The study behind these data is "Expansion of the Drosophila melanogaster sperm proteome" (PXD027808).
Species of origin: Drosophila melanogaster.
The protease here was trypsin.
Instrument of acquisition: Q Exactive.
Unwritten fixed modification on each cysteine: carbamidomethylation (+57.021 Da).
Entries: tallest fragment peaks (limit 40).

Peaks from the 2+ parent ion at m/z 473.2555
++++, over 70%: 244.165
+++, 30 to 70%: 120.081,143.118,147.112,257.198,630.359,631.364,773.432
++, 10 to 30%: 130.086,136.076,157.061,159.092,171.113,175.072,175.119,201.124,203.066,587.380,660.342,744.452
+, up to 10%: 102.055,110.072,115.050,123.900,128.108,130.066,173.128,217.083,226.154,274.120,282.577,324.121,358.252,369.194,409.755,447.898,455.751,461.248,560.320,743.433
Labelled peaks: y1 at 147.11; y2 at 244.17; y5 at 630.36; b2 at 203.07; y1-NH3 at 130.09; y2-H2O at 226.15; a2 at 175.07; Imm-W at 159.09
ID: SDISWLPK, good
PTMs: none | Calculated mass: 944.4967 Da | Precursor mass error: -0.3 ppm | Explained intensity: 35% | Taxon: Drosophila melanogaster | Measured neutral mass: 944.496 Da | Order taken from the database: S1-D2, S4-L6